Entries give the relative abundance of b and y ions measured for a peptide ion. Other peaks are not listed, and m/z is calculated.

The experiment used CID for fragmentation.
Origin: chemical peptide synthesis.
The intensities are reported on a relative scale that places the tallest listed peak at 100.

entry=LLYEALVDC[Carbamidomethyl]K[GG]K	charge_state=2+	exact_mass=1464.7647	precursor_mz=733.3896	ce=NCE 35
     Mass   rel_int Annotation
  227.175         3        b2
  389.251         4        y2
  390.239         6        b3
  474.253         4      y7++
  519.281         9        b4
  549.281        40        y3
  590.318        21        b5
  620.306        75      y9++
  664.308       100        y4
  676.848        49     y10++
  703.403        34        b6
  763.377        80        y5
  802.471        29        b7
  876.461        47        y6
  917.498        14        b8
  947.498        47        y7
 1076.541        21        y8
 1077.529         8        b9
 1239.604        15        y9
 1319.666         7       b10
END

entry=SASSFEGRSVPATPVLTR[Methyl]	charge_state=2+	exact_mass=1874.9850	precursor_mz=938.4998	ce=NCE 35
     Mass   rel_int Annotation
  290.182         1        y2
  333.140         1        b4
  403.266         2        y3
  455.207         2      b9++
  480.209         3        b5
  484.300         2      y9++
  504.741         1     b10++
  599.388        14        y5
  605.867         4     y11++
  609.251         2        b6
  634.378        69     y12++
  639.310         3     b13++
  666.273         2        b7
  687.836         5     b14++
  698.899         1     y13++
  700.435         7        y6
  737.370         4     b15++
  771.472         6        y7
  772.433         6     y14++
  793.912         9     b16++
  815.949         8     y15++
  822.374        19        b8
  844.436         5     b17++
  859.465        11     y16++
  868.525       100        y8
  894.984         7     y17++
  909.406        14        b9
  967.594        19        y9
 1008.474        45       b10
 1054.625        48       y10
 1105.527         2       b11
 1176.564        11       b12
 1277.612        40       b13
 1396.791         2       y13
 1473.733        17       b15
 1586.817         9       b16
 1687.865        21       b17
END

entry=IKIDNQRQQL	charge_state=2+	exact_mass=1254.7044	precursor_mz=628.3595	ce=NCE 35
     Mass   rel_int Annotation
  242.186        17        b2
  355.270        16        b3
  356.703         4      b6++
  388.219         1        y3
  434.754         2      b7++
  470.297        20        b4
  498.783        12      b8++
  507.770         6      y8++
  544.320        18        y4
  562.812        58      b9++
  571.817        79      y9++
  584.340         9        b5
  672.379        11        y5
  712.399         4        b6
  786.422        44        y6
  868.500        11        b7
  901.449        60        y7
  996.559        10        b8
 1014.533       100        y8
END

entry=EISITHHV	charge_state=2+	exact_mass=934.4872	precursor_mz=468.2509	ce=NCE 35
     Mass   rel_int Annotation
  243.134        18        b2
  255.145        13        y2
  303.672         5      y5++
  330.166         4        b3
  347.188        37      y6++
  392.204        16        y3
  403.730        16      y7++
  409.711        30      b7++
  493.252        62        y4
  544.298         2        b5
  606.336        13        y5
  681.357         3        b6
  693.368       100        y6
  818.416         6        b7
END

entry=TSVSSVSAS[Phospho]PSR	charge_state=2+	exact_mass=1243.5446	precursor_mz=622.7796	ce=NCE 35
     Mass   rel_int Annotation
  189.087         3        b2
  262.151         4        y2
  288.155         3        b3
  342.639         1      y6++
  359.204        29        y3
  375.187         8        b4
  392.173         2      y7++
  435.689         1      y8++
  462.219         3        b5
  479.206         9      y9++
  526.202        42        y4
  528.740        59     y10++
  561.288        19        b6
  572.256         2     y11++
  597.239        29        y5
  648.320         5        b7
  684.271       100        y6
  719.357         5        b8
  783.340        25        y7
  870.372        22        y8
  886.355         2        b9
  957.404        40        y9
 1056.472         6       y10
 1070.440         1       b11
END

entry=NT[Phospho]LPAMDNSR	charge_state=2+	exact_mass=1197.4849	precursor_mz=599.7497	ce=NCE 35
     Mass   rel_int Annotation
  262.151         2        y2
  296.064         7        b2
  311.634        36      y5++
  376.194         3        y3
  395.679         5      y7++
  409.148        11        b3
  452.221         6      y8++
  491.221         9        y4
  506.201         2        b4
  542.728         9      y9++
  577.238         6        b5
  622.261         4        y5
  693.298         3        y6
  708.279         2        b6
  790.351       100        y7
  823.306         1        b7
  903.435         6        y8
END

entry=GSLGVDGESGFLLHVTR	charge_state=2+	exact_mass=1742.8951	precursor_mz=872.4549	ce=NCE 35
     Mass   rel_int Annotation
  276.167         8        y2
  315.166         4        b4
  375.235        21        y3
  414.235         9        b5
  512.294        94        y4
  515.296         3      y9++
  529.262        12        b6
  579.817         3     y10++
  586.283         2        b7
  608.328        17     y11++
  625.378        55        y5
  665.841        16     y12++
  685.341         4     b14++
  715.326        20        b8
  734.875         8     b15++
  738.462        42        y6
  743.886        36     y14++
  785.399         4     b16++
  800.428        27     y15++
  802.358         7        b9
  843.944        19     y16++
  859.379         2       b10
  885.531        21        y7
  942.552        47        y8
 1006.448        11       b11
 1029.584        89        y9
 1119.532        14       b12
 1158.627        19       y10
 1215.648       100       y11
 1232.616        17       b13
 1330.675        78       y12
 1369.675        23       b14
 1429.743         3       y13
 1468.743        26       b15
 1486.765         9       y14
 1569.791         5       b16
END

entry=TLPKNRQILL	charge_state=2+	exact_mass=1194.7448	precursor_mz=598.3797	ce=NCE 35
     Mass   rel_int Annotation
  215.139         1        b2
  476.290         3      b8++
  491.314       100      y8++
  532.832         6      b9++
  547.856         2      y9++
  756.473         5        y6
  884.568         1        y7
  981.620        11        y8
END

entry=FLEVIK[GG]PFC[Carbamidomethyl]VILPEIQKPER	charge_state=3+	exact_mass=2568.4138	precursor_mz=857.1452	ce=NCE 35
     Mass   rel_int Annotation
  261.160         9        b2
  329.188         1      y5++
  385.730         2      y6++
  390.202        23        b3
  401.214        10        y3
  450.251         2      y7++
  471.276         5      b7++
  489.271        23        b4
  498.777        25      y8++
  529.309         7        y4
  544.811         1      b8++
  555.319         7      y9++
  602.355        18        b5
  611.861         4     y10++
  624.826         2      b9++
  657.368        28        y5
  661.396         3     y11++
  674.360         4     b10++
  730.902        12     b11++
  741.411         7     y12++
  770.452        30        y6
  787.444         6     b12++
  814.945         7     y13++
  835.971         7     b13++
  844.493        27        b6
  863.471        13     y14++
  899.495         5        y7
  900.492         3     b14++
  941.545         3        b7
  957.034         2     b15++
  984.540        47     y15++
  996.547       100        y8
 1041.082        94     y16++
 1085.111         6     b17++
 1088.614         3        b8
 1090.617        68     y17++
 1109.631        24        y9
 1155.138        42     y18++
 1198.158         2     b19++
 1211.680         2     y19++
 1222.715        11       y10
 1248.645         1        b9
 1321.784         3       y11
 1347.713         2       b10
 1460.797         2       b11
 1573.881         5       b12
 1725.936         2       y14
END